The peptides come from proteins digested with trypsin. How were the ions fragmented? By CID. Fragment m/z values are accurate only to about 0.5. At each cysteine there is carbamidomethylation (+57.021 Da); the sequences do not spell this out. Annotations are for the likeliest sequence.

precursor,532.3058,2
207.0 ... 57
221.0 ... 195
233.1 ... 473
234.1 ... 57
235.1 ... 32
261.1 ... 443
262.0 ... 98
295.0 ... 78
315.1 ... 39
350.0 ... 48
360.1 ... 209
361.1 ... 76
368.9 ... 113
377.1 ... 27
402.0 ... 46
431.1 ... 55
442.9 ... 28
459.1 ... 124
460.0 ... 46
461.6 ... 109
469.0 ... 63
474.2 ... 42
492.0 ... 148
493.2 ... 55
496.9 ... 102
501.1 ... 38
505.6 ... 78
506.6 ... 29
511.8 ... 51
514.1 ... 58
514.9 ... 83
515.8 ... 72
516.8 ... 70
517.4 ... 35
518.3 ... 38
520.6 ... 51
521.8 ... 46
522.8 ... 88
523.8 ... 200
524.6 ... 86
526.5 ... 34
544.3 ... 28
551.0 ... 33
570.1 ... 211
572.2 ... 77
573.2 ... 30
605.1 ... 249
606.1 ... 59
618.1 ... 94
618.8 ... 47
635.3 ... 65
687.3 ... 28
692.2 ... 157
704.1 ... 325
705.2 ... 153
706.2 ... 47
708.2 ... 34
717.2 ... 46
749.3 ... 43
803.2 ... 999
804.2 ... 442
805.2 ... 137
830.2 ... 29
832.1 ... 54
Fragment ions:
* 377.1 = y3
* 492.0 = y4
* 605.1 = y5
* 704.1 = y6
* 803.2 = y7
* 261.1 = b2
* 360.1 = b3
* 459.1 = b4
* 572.2 = b5
* 687.3 = b6
* 233.1 = a2
* 431.1 = a4
* 460.0 = b4 isotope
* 493.2 = y4 isotope
* 573.2 = b5 isotope
* 606.1 = y5 isotope
* 705.2 = y6 isotope
* 804.2 = y7 isotope
First choice: FIVVIDETK
Match probability: 99%
Molecular formula: C50H82N10O15
Precursor mass error: +0.9 ppm
Share of listed intensity explained: 55%
Cleavages seen: 5 of 8
Measured neutral mass: 1062.597 Da